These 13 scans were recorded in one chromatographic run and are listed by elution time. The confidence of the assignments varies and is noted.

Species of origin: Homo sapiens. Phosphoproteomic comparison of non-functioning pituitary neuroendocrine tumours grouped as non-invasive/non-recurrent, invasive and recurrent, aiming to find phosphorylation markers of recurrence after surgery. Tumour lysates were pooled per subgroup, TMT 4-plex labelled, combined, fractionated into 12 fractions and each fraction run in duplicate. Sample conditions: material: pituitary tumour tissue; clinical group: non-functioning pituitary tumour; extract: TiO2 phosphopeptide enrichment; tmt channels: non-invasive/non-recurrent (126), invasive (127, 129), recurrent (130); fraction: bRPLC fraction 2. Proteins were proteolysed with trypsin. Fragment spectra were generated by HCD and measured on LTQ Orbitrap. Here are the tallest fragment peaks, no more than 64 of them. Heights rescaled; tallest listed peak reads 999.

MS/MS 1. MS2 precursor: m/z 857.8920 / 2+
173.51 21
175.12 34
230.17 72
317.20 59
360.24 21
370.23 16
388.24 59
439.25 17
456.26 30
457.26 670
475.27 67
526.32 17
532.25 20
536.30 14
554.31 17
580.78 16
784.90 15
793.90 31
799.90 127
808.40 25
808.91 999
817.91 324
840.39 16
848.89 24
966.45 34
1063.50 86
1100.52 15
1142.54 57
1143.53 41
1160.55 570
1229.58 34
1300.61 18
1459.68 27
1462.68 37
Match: [TMT6plex]-SAS[Phospho]PPPATSSSSSSR [fairly high, 90%]
Peaks accounted for: 175.12: y1; 230.17: whole tag; 317.20: b1; 360.24: a2; 370.23: b2-H2O; 388.24: b2; 457.26: b3-H3PO4; 532.25: y11^2+; 554.31: b4-H3PO4; 580.78: y12^2+; 808.91: precursor-H3PO4^2+; 848.89: precursor-H2O^2+; 966.45: y10; 1063.50: y11; 1142.54: y12-H2O; 1143.53: y12-NH3; 1160.55: y12; 1229.58: y13-H3PO4; 1300.61: y14-H3PO4

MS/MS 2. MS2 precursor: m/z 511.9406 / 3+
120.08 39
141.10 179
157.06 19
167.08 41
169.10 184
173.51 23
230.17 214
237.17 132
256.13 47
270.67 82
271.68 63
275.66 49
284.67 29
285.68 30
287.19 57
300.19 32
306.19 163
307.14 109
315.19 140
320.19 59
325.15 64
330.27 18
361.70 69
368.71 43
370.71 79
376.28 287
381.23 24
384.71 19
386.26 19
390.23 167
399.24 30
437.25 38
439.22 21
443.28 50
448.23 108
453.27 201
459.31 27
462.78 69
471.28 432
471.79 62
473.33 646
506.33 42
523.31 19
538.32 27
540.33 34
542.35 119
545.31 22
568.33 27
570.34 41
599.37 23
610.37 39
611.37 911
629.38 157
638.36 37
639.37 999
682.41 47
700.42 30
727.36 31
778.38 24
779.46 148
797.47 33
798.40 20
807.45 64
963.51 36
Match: [TMT6plex]-GPSPAPASS[Phospho]PK[TMT6plex] [high, 99%]
Peaks accounted for: 141.10: internal PA-CO; 169.10: internal PA; 230.17: whole tag; 237.17: y2^2+; 256.13: internal SPA; 271.68: y3-H3PO4^2+; 287.19: b1; 315.19: y4-H3PO4^2+; 376.28: y1; 399.24: y6-H3PO4^2+; 439.22: y6-H2O^2+; 443.28: a3; 448.23: y6^2+; 453.27: b3-H2O; 471.28: b3; 473.33: y2; 540.33: a4; 542.35: y3-H3PO4; 568.33: b4; 611.37: a5; 629.38: y4-H3PO4; 639.37: b5; 700.42: y5-H3PO4; 727.36: y4; 779.46: a7; 797.47: y6-H3PO4; 798.40: y5; 807.45: b7; 963.51: b9-H3PO4

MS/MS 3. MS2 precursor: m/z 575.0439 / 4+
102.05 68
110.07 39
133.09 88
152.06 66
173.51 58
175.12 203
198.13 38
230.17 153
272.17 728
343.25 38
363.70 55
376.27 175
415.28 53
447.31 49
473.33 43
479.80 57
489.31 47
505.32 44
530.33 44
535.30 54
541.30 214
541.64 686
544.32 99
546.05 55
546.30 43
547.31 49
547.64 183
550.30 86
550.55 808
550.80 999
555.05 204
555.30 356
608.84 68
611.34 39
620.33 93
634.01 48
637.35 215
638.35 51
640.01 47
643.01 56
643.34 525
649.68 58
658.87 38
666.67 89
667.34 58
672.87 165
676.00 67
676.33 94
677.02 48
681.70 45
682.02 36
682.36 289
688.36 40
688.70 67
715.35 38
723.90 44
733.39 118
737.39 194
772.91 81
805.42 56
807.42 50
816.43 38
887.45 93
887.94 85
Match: [TMT6plex]-IK[TMT6plex]EEEEGAEASARS[Phospho]PR [fairly high, 95%]
Peaks accounted for: 102.05: imm(E); 175.12: y1; 230.17: whole tag; 272.17: y2; 343.25: b1; 363.70: y7-H3PO4^2+; 415.28: b3^2+; 479.80: b4^2+; 544.32: b5^2+; 550.55: precursor-H3PO4^4+; 550.80: precursor-H3PO4^4+ iso1; 608.84: b6^2+; 620.33: b13^3+; 637.35: b7^2+; 672.87: b8^2+; 676.00: b14^3+; 676.33: b14^3+ iso1; 737.39: b9^2+; 772.91: b10^2+; 807.42: b11-H2O^2+; 816.43: b11^2+

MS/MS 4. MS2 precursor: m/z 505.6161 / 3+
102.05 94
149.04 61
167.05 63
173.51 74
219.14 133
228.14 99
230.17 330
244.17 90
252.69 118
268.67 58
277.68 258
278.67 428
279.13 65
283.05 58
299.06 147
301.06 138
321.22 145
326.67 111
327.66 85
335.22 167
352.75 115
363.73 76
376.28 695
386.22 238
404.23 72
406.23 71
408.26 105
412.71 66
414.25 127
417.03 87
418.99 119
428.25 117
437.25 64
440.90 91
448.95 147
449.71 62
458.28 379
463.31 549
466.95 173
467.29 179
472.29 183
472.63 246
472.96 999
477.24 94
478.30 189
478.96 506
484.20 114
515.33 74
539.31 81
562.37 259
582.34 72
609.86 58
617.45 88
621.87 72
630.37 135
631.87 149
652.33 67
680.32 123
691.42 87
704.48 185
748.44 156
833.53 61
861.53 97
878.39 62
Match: [TMT6plex]-RTS[Phospho]LGEVSK[TMT6plex] [fairly high, 85%] / [TMT6plex]-RT[Phospho]SLGEVSK[TMT6plex] [very low, 10%]
These differ only in where the modification sits.
Peaks accounted for, assuming the first: 102.05: imm(E); 230.17: whole tag; 278.67: b3-H3PO4^2+; 327.66: b3^2+; 335.22: b4-H3PO4^2+; 363.73: b5-H3PO4^2+; 376.28: y1; 412.71: b5^2+; 428.25: b6-H3PO4^2+; 463.31: y2; 472.96: precursor-H3PO4^3+; 477.24: b6^2+; 562.37: y3; 691.42: y4; 748.44: y5; 861.53: y6

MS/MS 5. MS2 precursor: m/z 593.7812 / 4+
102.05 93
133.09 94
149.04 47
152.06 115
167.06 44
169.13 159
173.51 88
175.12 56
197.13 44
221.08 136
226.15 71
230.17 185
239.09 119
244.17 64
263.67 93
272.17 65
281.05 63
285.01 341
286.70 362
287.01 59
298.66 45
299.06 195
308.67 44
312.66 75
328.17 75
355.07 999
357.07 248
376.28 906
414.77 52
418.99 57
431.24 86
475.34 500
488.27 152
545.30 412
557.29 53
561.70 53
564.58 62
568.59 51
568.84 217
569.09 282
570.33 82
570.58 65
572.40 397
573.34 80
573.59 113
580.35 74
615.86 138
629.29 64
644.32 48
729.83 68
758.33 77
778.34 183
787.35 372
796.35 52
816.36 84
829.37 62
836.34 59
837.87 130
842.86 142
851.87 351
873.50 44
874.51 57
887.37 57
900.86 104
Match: [TMT6plex]-GSGGS[Phospho]SGDELREDDEPVK[TMT6plex] [medium, 70%] / [TMT6plex]-GSGGSS[Phospho]GDELREDDEPVK[TMT6plex] [very low, 30%]
These differ only in where the modification sits.
Peaks accounted for, assuming the first: 102.05: imm(E); 230.17: whole tag; 286.70: y3^2+; 376.28: y1; 431.24: b3; 475.34: y2; 488.27: b4; 557.29: b5-H3PO4; 572.40: y3; 644.32: b6-H3PO4; 787.35: b14-H3PO4^2+; 816.36: b8-H3PO4; 836.34: b14^2+; 851.87: b15-H3PO4^2+; 900.86: b15^2+

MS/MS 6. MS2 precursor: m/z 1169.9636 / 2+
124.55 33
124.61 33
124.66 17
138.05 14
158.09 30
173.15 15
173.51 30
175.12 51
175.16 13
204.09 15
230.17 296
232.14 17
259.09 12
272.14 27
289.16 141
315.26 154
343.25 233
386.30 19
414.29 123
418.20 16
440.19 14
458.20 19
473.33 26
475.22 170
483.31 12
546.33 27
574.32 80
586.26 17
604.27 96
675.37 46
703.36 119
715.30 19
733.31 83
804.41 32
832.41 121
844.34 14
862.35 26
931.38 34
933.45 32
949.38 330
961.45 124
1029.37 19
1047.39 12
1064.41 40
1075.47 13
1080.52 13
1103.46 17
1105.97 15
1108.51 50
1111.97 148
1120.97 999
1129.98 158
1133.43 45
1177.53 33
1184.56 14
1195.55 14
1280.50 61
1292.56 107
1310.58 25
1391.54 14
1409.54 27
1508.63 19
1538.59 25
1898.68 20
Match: [TMT6plex]-IAC[Carbamidomethyl]EEEFS[Phospho]DSEEEGEGGR [fairly high, 95%]
Peaks accounted for: 158.09: y1-NH3; 175.12: y1; 230.17: whole tag; 232.14: y2; 259.09: internal EE; 272.14: y3-NH3; 289.16: y3; 315.26: a1; 343.25: b1; 386.30: a2; 414.29: b2; 418.20: y4; 458.20: y5-NH3; 475.22: y5; 546.33: a3; 574.32: b3; 586.26: y6-H2O; 604.27: y6; 675.37: a4; 703.36: b4; 715.30: y7-H2O; 733.31: y7; 804.41: a5; 832.41: b5; 844.34: y8-H2O; 862.35: y8; 931.38: y9-H2O; 933.45: a6; 949.38: y9; 961.45: b6; 1047.39: y10-NH3; 1064.41: y10; 1080.52: a7; 1108.51: b7; 1120.97: precursor-H3PO4^2+; 1133.43: y11-H3PO4; 1177.53: b8-H3PO4; 1280.50: y12-H3PO4; 1292.56: b9-H3PO4; 1409.54: y13-H3PO4; 1508.63: b11-H3PO4; 1538.59: y14-H3PO4; 1898.68: y17-H3PO4

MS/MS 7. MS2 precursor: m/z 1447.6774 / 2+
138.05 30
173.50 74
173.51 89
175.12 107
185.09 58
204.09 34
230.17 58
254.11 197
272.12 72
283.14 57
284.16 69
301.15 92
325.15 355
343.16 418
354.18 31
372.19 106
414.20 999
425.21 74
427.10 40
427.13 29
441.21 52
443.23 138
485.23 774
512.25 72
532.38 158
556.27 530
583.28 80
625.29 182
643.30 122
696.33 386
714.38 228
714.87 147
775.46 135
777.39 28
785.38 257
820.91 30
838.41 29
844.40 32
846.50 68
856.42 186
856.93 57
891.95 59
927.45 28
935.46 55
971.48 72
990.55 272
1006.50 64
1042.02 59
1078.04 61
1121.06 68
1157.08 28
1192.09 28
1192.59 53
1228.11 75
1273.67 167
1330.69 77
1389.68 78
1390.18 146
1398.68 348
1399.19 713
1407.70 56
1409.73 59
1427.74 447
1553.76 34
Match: [Acetyl]-AASAAAASAAAASAASGS[Phospho]PGPGEGSAGGEK[TMT6plex]R [fairly high, 95%]
Peaks accounted for: 175.12: y1; 185.09: b2; 230.17: whole tag; 254.11: b3-H2O; 272.12: b3; 301.15: internal ASAA; 325.15: b4-H2O; 343.16: b4; 414.20: b5; 485.23: b6; 532.38: y2; 556.27: b7; 625.29: b8-H2O; 643.30: b8; 696.33: b9-H2O; 775.46: y5; 777.39: y15-H3PO4^2+; 785.38: b10; 820.91: y16-H3PO4^2+; 838.41: b11-H2O; 846.50: y6; 856.42: b11; 891.95: y18-H3PO4^2+; 927.45: b12; 935.46: y19-H3PO4^2+; 990.55: y8; 1006.50: y21-H3PO4^2+; 1042.02: y22-H3PO4^2+; 1121.06: y24-H3PO4^2+; 1192.09: y26-H3PO4^2+; 1192.59: y26-H3PO4^2+ iso1; 1273.67: y11; 1330.69: y12; 1398.68: precursor-H3PO4^2+; 1399.19: precursor-H3PO4^2+ iso1; 1409.73: y13-H2O; 1427.74: y13

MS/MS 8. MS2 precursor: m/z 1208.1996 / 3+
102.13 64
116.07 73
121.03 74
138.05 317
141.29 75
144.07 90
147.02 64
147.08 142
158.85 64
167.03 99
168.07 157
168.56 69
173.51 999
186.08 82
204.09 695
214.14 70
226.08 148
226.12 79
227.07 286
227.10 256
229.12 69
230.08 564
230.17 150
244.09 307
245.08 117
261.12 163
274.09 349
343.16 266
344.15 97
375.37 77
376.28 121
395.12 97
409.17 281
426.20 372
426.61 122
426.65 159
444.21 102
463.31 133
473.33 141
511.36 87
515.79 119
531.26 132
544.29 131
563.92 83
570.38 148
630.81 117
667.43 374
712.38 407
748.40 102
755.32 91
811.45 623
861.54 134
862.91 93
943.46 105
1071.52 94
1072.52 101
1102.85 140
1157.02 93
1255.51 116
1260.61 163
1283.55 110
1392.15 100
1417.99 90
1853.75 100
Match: [TMT6plex]-ADDFPVRDDPS[Phospho]DVT[Phospho]DEDEGPAEPPPPPK[TMT6plex] [fairly high, 90%]
Peaks accounted for: 230.17: whole tag; 376.28: y1; 473.33: y2; 531.26: b3; 570.38: y3; 630.81: b9^2+; 667.43: y4; 861.54: y6; 943.46: y16-H3PO4^2+; 1260.61: b9

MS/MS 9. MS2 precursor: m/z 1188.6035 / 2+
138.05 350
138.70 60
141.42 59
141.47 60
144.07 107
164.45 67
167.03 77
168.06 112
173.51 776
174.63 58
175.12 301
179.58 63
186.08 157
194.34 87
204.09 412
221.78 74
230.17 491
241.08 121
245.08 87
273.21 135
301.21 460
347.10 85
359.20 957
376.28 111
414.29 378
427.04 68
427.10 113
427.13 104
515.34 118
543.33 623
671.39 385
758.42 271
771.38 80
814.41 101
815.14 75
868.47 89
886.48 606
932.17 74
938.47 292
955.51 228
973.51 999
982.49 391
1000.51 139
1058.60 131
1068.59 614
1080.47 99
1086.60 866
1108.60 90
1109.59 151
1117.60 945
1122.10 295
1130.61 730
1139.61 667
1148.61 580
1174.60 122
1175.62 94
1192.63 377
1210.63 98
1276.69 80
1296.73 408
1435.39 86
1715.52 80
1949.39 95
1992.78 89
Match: [TMT6plex]-ALEQSQSLPLPAPTSTS[Phospho]PSR [medium, 80%] / [TMT6plex]-ALEQSQSLPLPAPTS[Phospho]TSPSR [very low, 10%]
These differ only in where the modification sits.
Peaks accounted for, assuming the first: 175.12: y1; 230.17: whole tag; 273.21: a1; 301.21: b1; 359.20: y3; 414.29: b2; 515.34: a3; 543.33: b3; 671.39: b4; 758.42: b5; 814.41: y8-H3PO4; 868.47: b6-H2O; 886.48: b6; 955.51: b7-H2O; 973.51: b7; 982.49: y10-H3PO4; 1058.60: a8; 1068.59: b8-H2O; 1080.47: y10; 1086.60: b8; 1139.61: precursor-H3PO4^2+; 1192.63: y12-H3PO4; 1296.73: b10

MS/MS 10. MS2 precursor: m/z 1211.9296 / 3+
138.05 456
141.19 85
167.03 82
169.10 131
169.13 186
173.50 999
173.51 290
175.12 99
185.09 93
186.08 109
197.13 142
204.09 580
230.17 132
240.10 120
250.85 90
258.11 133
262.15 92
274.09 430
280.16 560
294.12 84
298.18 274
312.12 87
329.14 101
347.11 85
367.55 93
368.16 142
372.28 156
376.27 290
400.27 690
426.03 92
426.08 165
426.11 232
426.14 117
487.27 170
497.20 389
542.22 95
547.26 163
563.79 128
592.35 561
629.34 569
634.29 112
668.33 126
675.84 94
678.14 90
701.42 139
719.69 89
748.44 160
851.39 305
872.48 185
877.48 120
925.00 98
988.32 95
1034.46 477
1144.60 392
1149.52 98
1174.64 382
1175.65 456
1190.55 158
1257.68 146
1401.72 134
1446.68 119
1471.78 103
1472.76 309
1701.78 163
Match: [TMT6plex]-GIPGFGNTGNISGAPVTYPSAGAQGVNNTASGNNSR [fairly high, 90%]
Peaks accounted for: 175.12: y1; 230.17: whole tag; 262.15: y2; 280.16: internal PVT-H2O; 298.18: internal PVT; 372.28: a2; 400.27: b2; 547.26: y5; 634.29: y6; 701.42: b5; 851.39: y18^2+; 872.48: b7; 1034.46: y10; 1144.60: b10; 1190.55: y12; 1257.68: b11; 1401.72: b13; 1472.76: b14; 1701.78: y18

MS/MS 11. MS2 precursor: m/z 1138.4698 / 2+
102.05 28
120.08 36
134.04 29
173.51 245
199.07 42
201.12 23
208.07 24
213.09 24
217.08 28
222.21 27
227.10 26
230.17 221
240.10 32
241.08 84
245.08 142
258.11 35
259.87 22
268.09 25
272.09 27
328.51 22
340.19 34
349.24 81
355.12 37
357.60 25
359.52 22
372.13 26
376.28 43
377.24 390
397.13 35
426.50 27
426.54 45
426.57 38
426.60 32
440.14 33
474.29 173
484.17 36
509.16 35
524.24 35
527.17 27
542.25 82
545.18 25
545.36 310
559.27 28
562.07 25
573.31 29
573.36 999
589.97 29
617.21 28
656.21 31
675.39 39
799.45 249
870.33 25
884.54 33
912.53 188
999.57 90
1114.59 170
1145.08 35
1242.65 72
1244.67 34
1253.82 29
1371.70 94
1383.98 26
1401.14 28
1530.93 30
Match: [TMT6plex]-FPVPELSDQEGDS[Phospho]SSEED [low, 40%] / [TMT6plex]-FPVPELSDQEGDSS[Phospho]SEED [very low, 35%] / [TMT6plex]-FPVPELSDQEGDSSS[Phospho]EED [very low, 25%]
These differ only in where the modification sits.
Peaks accounted for, assuming the first: 102.05: imm(E); 120.08: imm(F); 134.04: y1; 199.07: internal SE-H2O; 201.12: internal LS; 217.08: internal SE; 227.10: internal PE; 230.17: whole tag; 240.10: internal QE-H2O; 245.08: y2-H2O; 258.11: internal QE; 340.19: internal PEL; 349.24: a1; 377.24: b1; 474.29: b2; 542.25: internal PELSD; 545.36: a3; 573.36: b3; 799.45: b5; 884.54: a6; 912.53: b6; 999.57: b7; 1114.59: b8; 1242.65: b9; 1371.70: b10

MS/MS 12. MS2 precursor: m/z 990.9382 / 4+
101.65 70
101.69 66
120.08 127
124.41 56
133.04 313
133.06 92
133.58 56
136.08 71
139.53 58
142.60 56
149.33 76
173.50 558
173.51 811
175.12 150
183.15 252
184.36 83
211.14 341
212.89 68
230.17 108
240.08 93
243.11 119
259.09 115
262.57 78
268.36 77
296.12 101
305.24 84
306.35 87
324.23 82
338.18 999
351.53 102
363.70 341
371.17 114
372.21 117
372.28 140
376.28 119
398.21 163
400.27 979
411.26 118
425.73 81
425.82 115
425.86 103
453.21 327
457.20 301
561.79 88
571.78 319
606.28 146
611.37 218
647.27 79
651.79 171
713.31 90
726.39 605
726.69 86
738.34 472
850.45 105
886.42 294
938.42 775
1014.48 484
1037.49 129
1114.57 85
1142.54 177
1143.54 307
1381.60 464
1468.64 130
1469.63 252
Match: [TMT6plex]-GLPNDC[Carbamidomethyl]QQC[Carbamidomethyl]AC[Carbamidomethyl]PLISSSNNFSPSC[Carbamidomethyl]VAEGLDDYR [fairly high, 90%]
Peaks accounted for: 120.08: imm(F); 133.04: imm(C(cam)); 136.08: imm(Y); 175.12: y1; 183.15: internal LP-CO; 211.14: internal LP; 230.17: whole tag; 324.23: internal PLI; 338.18: y2; 371.17: internal C[Carbamidomethyl]PL; 372.28: a2; 400.27: b2; 411.26: internal PLIS; 453.21: y3; 611.37: b4; 726.39: b5; 738.34: y6; 886.42: b6; 938.42: y8; 1014.48: b7; 1037.49: y9; 1142.54: b8; 1381.60: y12; 1468.64: y13

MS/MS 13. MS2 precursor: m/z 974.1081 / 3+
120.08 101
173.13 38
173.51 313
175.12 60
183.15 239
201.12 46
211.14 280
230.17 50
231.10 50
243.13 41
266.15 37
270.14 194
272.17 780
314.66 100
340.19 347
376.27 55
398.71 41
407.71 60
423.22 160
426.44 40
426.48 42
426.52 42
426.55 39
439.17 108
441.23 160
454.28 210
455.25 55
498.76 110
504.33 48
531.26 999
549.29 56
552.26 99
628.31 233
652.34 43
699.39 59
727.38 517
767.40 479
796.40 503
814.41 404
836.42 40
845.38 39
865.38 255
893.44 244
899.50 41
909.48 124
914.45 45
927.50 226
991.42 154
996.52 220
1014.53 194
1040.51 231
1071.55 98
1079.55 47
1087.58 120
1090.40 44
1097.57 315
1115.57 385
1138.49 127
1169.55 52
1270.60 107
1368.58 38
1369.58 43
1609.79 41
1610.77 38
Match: [TMT6plex]-EGDPVSLSTPLETEFGS[Phospho]PSELS[Phospho]PR [high, 99%]
Peaks accounted for: 120.08: imm(F); 173.13: internal SL-CO; 175.12: y1; 183.15: internal PL-CO; 201.12: internal SL; 211.14: internal PL; 230.17: whole tag; 231.10: internal ET; 243.13: internal LE; 272.17: y2; 340.19: internal PLE; 439.17: y3; 441.23: internal TPLE; 454.28: y4-H3PO4; 531.26: b3; 628.31: b4; 699.39: a5; 727.38: b5; 767.40: y7-H3PO4; 796.40: b6-H2O; 814.41: b6; 865.38: y7; 899.50: a7; 909.48: b7-H2O; 927.50: b7; 991.42: y9-H3PO4; 996.52: b8-H2O; 1014.53: b8; 1087.58: a9; 1097.57: b9-H2O; 1115.57: b9; 1138.49: y10-H3PO4; 1368.58: y12-H3PO4; 1369.58: y12-H3PO4 iso1